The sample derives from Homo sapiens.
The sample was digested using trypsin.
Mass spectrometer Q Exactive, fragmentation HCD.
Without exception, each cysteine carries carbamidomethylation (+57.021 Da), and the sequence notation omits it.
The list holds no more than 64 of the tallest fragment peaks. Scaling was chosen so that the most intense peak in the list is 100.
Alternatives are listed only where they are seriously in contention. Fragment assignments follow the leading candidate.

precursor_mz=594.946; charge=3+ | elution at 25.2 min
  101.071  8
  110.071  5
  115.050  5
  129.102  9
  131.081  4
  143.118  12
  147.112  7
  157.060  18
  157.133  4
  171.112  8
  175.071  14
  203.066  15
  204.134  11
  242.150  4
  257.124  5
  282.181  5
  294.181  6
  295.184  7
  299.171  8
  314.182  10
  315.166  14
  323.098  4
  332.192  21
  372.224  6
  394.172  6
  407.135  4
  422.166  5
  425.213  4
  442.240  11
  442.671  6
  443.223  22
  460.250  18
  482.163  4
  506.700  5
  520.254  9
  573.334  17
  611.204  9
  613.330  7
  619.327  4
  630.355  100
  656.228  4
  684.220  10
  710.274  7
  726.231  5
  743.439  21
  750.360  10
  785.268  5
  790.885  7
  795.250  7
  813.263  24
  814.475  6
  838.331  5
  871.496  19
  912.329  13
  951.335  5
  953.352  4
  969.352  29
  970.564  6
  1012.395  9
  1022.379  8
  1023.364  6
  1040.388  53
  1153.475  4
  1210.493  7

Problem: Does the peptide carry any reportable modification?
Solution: No, there is none to report.

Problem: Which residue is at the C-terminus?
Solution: Residue: lysine (K).

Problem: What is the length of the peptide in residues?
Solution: Peptide length = 17 residues.

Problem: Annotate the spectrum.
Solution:
147.11 y1 +K
204.13 y2 +G
332.19 y3 +Q
460.25 y4 +Q
573.33 y5 +L
630.36 y6 +G
743.44 y7 +L
372.22 y7++
814.48 y8 +A
871.50 y9 +G
970.56 y10 +V
790.89 y15++
203.07 b2 +SD
684.22 b6
813.26 b7 +E
407.14 b7++
912.33 b8 +V
969.35 b9 +G
1040.39 b10 +A
1153.48 b11 +L
1210.49 b12 +G
129.10 y1-H2O
314.18 y3-H2O
315.17 y3-NH3
442.24 y4-H2O
443.22 y4-NH3
613.33 y6-NH3
795.25 b7-H2O
951.34 b9-H2O
1022.38 b10-H2O
1023.36 b10-NH3
175.07 a2
656.23 a6
785.27 a7
1012.40 a10
143.12 int. LG-CO
171.11 int. LG
242.15 int. LQ
257.12 int. QQ
299.17 int. GLQ
482.16 int. DNDH
101.07 imm. Q
110.07 imm. H

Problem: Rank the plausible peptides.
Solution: SDDNDHEVGALGLQQGK (99%)